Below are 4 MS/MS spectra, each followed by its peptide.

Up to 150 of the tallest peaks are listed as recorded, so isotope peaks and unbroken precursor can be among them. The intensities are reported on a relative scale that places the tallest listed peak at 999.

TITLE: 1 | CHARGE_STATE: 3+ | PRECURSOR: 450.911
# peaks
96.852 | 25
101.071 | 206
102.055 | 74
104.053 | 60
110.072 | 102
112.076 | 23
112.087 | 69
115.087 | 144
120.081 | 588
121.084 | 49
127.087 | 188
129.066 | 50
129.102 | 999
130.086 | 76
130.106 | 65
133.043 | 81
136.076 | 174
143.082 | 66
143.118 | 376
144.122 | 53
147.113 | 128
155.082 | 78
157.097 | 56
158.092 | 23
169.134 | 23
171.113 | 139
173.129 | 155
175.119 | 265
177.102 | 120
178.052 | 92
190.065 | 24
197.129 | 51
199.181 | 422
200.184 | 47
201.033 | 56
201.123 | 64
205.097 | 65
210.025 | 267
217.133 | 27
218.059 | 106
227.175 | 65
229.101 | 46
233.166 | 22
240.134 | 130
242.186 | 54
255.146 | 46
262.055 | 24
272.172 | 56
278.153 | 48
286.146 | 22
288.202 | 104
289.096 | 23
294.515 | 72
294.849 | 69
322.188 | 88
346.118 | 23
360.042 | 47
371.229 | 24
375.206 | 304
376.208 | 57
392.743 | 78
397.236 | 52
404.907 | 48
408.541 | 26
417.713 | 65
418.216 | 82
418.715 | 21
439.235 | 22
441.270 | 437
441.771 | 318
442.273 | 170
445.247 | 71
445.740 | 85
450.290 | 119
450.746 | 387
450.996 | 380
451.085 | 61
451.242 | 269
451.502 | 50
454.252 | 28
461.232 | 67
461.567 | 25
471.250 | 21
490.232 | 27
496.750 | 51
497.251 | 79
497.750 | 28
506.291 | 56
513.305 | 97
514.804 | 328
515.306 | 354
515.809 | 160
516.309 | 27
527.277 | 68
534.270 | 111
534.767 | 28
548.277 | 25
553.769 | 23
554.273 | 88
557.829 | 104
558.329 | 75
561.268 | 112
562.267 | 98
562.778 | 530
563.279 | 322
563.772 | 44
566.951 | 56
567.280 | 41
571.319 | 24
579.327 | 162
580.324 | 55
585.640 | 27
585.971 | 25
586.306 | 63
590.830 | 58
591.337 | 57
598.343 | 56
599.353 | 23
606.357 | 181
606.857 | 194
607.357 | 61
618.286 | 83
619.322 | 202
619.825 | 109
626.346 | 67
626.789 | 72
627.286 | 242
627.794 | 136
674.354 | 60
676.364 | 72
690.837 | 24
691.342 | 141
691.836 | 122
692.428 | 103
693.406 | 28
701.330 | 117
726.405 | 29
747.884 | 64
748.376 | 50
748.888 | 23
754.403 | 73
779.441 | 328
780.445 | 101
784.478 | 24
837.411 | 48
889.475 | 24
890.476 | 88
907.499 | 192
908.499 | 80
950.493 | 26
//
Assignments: 175.119: y1 | 322.188: y2 | 579.327: y4 | 779.441: y6 | 907.499: y7 | 454.252: y7^2+ | 534.270: y8^2+ | 562.778: y9^2+ | 619.322: y10^2+ | 227.175: b2 | 158.092: y1-NH3 | 217.133: y3-NH3^2+ | 890.476: y7-NH3 | 445.740: y7-NH3^2+ | 553.769: y9-H2O^2+ | 554.273: b5-H2O | 199.181: a2 | 346.118: int(GC(+57.02)Q) | 371.229: int(IEK) | 101.071: imm Q | 102.055: imm E | 112.087: imm R-NH3 | 120.081: imm F | 133.043: imm C(cam) | 121.084: imm F iso1 | 200.184: a2 iso1 | 534.767: y8^2+ iso1 | 563.279: y9^2+ iso1 | 563.772: y9^2+ iso2 | 580.324: y4 iso1 | 619.825: y10^2+ iso1 | 780.445: y6 iso1 | 908.499: y7 iso1
Top hit: LLGC(+57.02)QSIEKFR
Match probability: 99%
Not ruled out: none
Share of listed intensity explained: 28%

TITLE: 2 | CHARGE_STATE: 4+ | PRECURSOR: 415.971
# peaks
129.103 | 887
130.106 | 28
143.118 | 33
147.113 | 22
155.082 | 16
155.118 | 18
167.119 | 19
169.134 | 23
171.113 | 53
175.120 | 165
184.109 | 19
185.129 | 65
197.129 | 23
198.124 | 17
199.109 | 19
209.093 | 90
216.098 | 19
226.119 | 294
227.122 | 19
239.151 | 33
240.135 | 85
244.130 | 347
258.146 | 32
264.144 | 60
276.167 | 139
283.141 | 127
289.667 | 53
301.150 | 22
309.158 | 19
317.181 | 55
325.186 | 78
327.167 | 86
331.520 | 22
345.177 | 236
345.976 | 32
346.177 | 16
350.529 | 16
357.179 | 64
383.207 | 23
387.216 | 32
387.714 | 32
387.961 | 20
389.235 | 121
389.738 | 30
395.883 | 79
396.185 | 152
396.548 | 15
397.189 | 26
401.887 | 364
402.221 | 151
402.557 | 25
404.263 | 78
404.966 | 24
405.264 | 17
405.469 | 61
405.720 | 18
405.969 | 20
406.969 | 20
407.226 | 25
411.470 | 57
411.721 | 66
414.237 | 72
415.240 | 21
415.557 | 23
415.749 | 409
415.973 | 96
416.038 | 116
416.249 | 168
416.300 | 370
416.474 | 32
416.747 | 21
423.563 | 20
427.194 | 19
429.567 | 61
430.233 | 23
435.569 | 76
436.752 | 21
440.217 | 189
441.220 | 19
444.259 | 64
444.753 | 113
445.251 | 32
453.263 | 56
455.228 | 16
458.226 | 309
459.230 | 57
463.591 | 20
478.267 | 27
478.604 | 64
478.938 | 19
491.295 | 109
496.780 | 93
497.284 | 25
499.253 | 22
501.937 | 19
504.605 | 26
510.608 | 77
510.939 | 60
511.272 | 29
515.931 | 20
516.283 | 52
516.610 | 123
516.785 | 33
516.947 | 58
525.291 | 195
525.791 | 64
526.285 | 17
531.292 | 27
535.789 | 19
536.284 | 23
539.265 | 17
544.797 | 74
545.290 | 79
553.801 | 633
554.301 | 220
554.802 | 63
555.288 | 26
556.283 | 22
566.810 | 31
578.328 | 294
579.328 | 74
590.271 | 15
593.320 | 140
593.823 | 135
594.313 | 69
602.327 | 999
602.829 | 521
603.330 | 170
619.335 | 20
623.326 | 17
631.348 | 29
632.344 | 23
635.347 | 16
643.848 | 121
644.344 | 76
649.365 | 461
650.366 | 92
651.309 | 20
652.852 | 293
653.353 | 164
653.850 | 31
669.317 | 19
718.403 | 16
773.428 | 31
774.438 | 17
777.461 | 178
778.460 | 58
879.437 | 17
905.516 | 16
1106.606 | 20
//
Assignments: 175.120: y1 | 276.167: y2 | 404.263: y3 | 491.295: y4 | 578.328: y5 | 289.667: y5^2+ | 649.365: y6 | 325.186: y6^2+ | 777.461: y7 | 389.235: y7^2+ | 905.516: y8 | 453.263: y8^2+ | 496.780: y9^2+ | 331.520: y9^3+ | 525.291: y10^2+ | 350.529: y10^3+ | 553.801: y11^2+ | 602.327: y12^2+ | 401.887: y12^3+ | 652.852: y13^2+ | 435.569: y13^3+ | 478.267: y14^3+ | 516.610: y15^3+ | 387.714: y15^4+ | 357.179: b3 | 458.226: b4 | 669.317: b7 | 631.348: y6-H2O | 444.259: y8-H2O^2+ | 444.753: y8-NH3^2+ | 516.283: y10-H2O^2+ | 544.797: y11-H2O^2+ | 545.290: y11-NH3^2+ | 593.320: y12-H2O^2+ | 643.848: y13-H2O^2+ | 440.217: b4-H2O | 651.309: b7-H2O | 430.233: a4 | 411.470: precursor-H2O^4+ | 415.973: precursor^4+ | 554.301: precursor^3+ | 155.082: int(PG) | 171.113: int(TP-CO) | 199.109: int(TP) | 216.098: int(SQ) | 244.130: int(DK) | 317.181: int(SKT) | 327.167: int(DKT-H2O) | 345.177: int(DKT) | 427.194: int(PGGSQ) | 555.288: int(PGGSQK) | 346.177: int(DKT) iso1 | 387.961: y15^4+ iso1 | 389.738: y7^2+ iso1 | 402.221: y12^3+ iso1 | 402.557: y12^3+ iso2 | 405.264: y3 iso1 | 411.721: precursor-H2O^4+ iso1 | 441.220: b4-H2O iso1 | 445.251: y8-NH3^2+ iso1 | 459.230: b4 iso1 | 497.284: y9^2+ iso1 | 516.785: y10-H2O^2+ iso1 | 516.947: y15^3+ iso1 | 525.791: y10^2+ iso1 | 526.285: y10^2+ iso2 | 579.328: y5 iso1 | 593.823: y12-H2O^2+ iso1 | 602.829: y12^2+ iso1 | 603.330: y12^2+ iso2 | 632.344: y6-H2O iso1 | 644.344: y13-H2O^2+ iso1 | 650.366: y6 iso1 | 653.353: y13^2+ iso1 | 653.850: y13^2+ iso2 | 778.460: y7 iso1
Top hit: (+42.01)-ADKTPGGSQKASSKTR
Match probability: 99%
Not ruled out: none
Share of listed intensity explained: 66%

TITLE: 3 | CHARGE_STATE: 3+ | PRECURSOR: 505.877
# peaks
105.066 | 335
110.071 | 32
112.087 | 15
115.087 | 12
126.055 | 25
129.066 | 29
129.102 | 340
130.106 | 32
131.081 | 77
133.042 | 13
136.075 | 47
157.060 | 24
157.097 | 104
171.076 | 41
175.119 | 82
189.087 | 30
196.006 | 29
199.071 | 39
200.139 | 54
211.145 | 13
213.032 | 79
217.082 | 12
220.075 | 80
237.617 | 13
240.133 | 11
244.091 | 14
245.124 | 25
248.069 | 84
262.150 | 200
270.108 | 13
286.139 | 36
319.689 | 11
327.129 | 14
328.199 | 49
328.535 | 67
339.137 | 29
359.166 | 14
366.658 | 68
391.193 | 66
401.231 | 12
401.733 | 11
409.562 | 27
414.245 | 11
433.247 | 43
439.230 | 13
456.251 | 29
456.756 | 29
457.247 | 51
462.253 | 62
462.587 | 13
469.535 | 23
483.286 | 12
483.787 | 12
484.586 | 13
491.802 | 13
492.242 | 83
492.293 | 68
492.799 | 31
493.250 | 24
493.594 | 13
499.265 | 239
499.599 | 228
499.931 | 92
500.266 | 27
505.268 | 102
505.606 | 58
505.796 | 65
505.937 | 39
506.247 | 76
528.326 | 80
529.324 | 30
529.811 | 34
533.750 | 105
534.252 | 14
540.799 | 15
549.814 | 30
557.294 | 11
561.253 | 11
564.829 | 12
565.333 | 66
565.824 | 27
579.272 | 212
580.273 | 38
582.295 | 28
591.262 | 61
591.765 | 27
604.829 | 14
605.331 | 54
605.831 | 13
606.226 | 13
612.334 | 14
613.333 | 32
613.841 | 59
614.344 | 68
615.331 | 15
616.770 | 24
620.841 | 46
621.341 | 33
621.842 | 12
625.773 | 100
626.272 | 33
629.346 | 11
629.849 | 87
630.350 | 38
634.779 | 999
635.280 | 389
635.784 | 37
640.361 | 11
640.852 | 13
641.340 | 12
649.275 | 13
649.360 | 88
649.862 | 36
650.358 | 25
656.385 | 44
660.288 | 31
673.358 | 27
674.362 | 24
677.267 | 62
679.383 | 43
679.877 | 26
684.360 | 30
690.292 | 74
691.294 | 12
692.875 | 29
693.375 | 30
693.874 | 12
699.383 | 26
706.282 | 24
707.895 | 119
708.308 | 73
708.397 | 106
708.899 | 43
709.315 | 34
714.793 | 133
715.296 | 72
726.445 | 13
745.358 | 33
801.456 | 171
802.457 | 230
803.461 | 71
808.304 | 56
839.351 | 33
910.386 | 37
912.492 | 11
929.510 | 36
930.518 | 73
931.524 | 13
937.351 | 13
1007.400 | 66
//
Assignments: 175.119: y1 | 262.150: y2 | 391.193: y3 | 492.242: y4 | 579.272: y5 | 708.308: y6 | 839.351: y7 | 910.386: y8 | 533.750: y9^2+ | 591.262: y10^2+ | 634.779: y11^2+ | 714.793: y12^2+ | 248.069: b2 | 606.226: b5 | 677.267: b6 | 339.137: b6^2+ | 808.304: b7 | 937.351: b8 | 245.124: y2-NH3 | 237.617: y4-H2O^2+ | 625.773: y11-H2O^2+ | 706.282: y12-NH3^2+ | 220.075: a2 | 649.275: a6 | 359.166: int(SDR) | 112.087: imm R-NH3 | 133.042: imm C(cam) | 493.250: y4 iso1 | 534.252: y9^2+ iso1 | 580.273: y5 iso1 | 591.765: y10^2+ iso1 | 626.272: y11-H2O^2+ iso1 | 635.280: y11^2+ iso1 | 635.784: y11^2+ iso2 | 709.315: y6 iso1 | 715.296: y12^2+ iso1
Top hit: SC(+57.02)SDRAMESTESR
Match probability: 99%
Not ruled out: none
Share of listed intensity explained: 38%

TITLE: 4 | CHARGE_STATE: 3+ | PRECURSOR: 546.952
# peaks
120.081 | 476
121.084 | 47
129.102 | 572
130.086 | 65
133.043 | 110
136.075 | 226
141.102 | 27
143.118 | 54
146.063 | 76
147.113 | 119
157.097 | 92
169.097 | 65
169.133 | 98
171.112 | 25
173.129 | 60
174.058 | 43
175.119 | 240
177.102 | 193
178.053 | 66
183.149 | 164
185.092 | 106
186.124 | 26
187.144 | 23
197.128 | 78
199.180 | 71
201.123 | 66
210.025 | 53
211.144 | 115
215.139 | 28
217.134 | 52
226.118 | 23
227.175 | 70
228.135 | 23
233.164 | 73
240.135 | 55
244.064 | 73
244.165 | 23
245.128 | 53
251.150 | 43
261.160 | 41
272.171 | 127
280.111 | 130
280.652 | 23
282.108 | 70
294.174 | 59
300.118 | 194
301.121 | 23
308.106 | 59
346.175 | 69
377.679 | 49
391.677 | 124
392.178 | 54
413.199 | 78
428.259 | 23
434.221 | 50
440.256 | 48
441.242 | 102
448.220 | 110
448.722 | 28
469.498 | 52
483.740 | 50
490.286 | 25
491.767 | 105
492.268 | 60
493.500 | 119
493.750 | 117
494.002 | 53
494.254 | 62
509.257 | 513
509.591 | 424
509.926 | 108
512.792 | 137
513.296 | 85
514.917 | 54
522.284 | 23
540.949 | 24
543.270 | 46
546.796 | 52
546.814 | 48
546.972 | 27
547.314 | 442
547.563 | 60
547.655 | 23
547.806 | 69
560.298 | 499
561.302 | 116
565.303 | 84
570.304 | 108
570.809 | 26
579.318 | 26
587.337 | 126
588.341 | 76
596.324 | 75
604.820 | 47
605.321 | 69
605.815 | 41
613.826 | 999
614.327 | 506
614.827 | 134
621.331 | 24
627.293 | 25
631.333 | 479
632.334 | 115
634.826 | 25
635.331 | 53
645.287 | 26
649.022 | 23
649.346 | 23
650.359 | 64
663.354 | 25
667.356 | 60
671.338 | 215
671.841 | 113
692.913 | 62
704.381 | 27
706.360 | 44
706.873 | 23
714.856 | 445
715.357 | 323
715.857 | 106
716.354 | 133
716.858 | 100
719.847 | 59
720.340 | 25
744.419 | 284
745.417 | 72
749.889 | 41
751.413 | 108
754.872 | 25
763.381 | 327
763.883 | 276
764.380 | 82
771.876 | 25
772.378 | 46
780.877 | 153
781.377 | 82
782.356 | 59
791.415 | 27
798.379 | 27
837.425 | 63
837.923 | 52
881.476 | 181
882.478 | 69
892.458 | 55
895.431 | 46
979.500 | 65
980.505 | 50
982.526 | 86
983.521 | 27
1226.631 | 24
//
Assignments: 175.119: y1 | 560.298: y4 | 280.652: y4^2+ | 631.333: y5 | 744.419: y6 | 881.476: y7 | 441.242: y7^2+ | 982.526: y8 | 491.767: y8^2+ | 565.303: y9^2+ | 613.826: y10^2+ | 671.338: y11^2+ | 714.856: y12^2+ | 763.381: y13^2+ | 509.257: y13^3+ | 211.144: b2 | 413.199: b4 | 895.431: b8 | 448.220: b8^2+ | 543.270: y4-NH3 | 604.820: y10-H2O^2+ | 754.872: y13-NH3^2+ | 183.149: a2 | 540.949: precursor-H2O^3+ | 141.102: int(AP-CO) | 157.097: int(PS-CO) | 169.097: int(AP) | 185.092: int(PS) | 217.134: int(PF-CO) | 245.128: int(PF) | 251.150: int(HL) | 282.108: int(PSD-H2O) | 300.118: int(PSD) | 346.175: int(PFT) | 596.324: int(PFTHL) | 645.287: int(PSDPFT) | 667.356: int(PFTHLA) | 120.081: imm F | 133.043: imm C(cam) | 121.084: imm F iso1 | 301.121: int(PSD) iso1 | 448.722: b8^2+ iso1 | 492.268: y8^2+ iso1 | 509.591: y13^3+ iso1 | 509.926: y13^3+ iso2 | 561.302: y4 iso1 | 605.321: y10-H2O^2+ iso1 | 605.815: y10-H2O^2+ iso2 | 614.327: y10^2+ iso1 | 614.827: y10^2+ iso2 | 632.334: y5 iso1 | 671.841: y11^2+ iso1 | 715.357: y12^2+ iso1 | 715.857: y12^2+ iso2 | 716.354: y12^2+ iso3 | 745.417: y6 iso1 | 763.883: y13^2+ iso1 | 764.380: y13^2+ iso2 | 882.478: y7 iso1 | 983.521: y8 iso1
Top hit: LPSDPFTHLAPKC(+57.02)R
Match probability: 99%
Not ruled out: none
Share of listed intensity explained: 60%

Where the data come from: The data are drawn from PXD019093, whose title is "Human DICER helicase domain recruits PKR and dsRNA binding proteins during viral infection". Species: Homo sapiens. Measured on Q Exactive.